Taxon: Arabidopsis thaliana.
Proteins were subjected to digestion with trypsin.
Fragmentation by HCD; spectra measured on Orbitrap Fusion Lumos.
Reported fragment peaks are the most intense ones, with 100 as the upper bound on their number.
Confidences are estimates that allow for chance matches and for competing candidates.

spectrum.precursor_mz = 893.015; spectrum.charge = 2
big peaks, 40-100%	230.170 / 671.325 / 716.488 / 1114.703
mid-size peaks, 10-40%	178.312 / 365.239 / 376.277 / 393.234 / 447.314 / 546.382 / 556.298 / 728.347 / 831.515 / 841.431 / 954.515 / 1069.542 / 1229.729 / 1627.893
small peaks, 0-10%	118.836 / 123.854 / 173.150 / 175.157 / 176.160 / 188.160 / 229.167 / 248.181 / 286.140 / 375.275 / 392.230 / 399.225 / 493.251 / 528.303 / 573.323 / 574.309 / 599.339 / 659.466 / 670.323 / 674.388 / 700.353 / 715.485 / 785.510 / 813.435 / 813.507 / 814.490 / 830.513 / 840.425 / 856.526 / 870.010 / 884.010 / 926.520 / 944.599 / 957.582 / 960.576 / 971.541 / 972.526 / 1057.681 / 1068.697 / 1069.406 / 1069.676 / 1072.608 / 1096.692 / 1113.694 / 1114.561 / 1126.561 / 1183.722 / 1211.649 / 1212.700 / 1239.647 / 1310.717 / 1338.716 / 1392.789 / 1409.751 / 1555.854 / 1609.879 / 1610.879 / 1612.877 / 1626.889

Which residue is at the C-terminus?
Lysine (K)

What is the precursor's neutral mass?
M = (m/z − 1.00728) × 2 = 1784.015 Da.

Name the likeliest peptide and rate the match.
[TMT6plex]-YYN[Deamidated]GLIDGLVAK[TMT6plex], 0.99

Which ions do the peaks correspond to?
| m/z | ion |
|---|---|
| 230.170 | cleaved tag |
| 286.140 | N[Deamidated]GL internal |
| 365.239 | a1 |
| 376.277 | y1 |
| 393.234 | b1 |
| 399.225 | N[Deamidated]GLI internal |
| 447.314 | y2 |
| 528.303 | a2 |
| 546.382 | y3 |
| 556.298 | b2 |
| 659.466 | y4 |
| 671.325 | b3 |
| 700.353 | a4 |
| 716.488 | y5 |
| 728.347 | b4 |
| 813.435 | a5 |
| 813.507 | y6-H2O |
| 814.490 | y6-NH3 |
| 831.515 | y6 |
| 841.431 | b5 |
| 884.010 | prec-H2O++ |
| 926.520 | a6 |
| 944.599 | y7 |
| 954.515 | b6 |
| 1057.681 | y8 |
| 1069.542 | b7 |
| 1096.692 | y9-H2O |
| 1114.703 | y9 |
| 1126.561 | b8 |
| 1211.649 | a9 |
| 1212.700 | y10-NH3 |
| 1229.729 | y10 |
| 1239.647 | b9 |
| 1310.717 | a10 |
| 1338.716 | b10 |
| 1392.789 | y11 |
| 1409.751 | b11 |

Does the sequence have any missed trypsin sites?
It has none.

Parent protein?
Myrosinase 1 (TGG1, P37702), residues 138 to 149; number of other genes with the same peptide: 3.

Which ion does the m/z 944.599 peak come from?
What appears at m/z 944.599 is y7, namely the last 7 residues (IDGLVAK), charge 1+.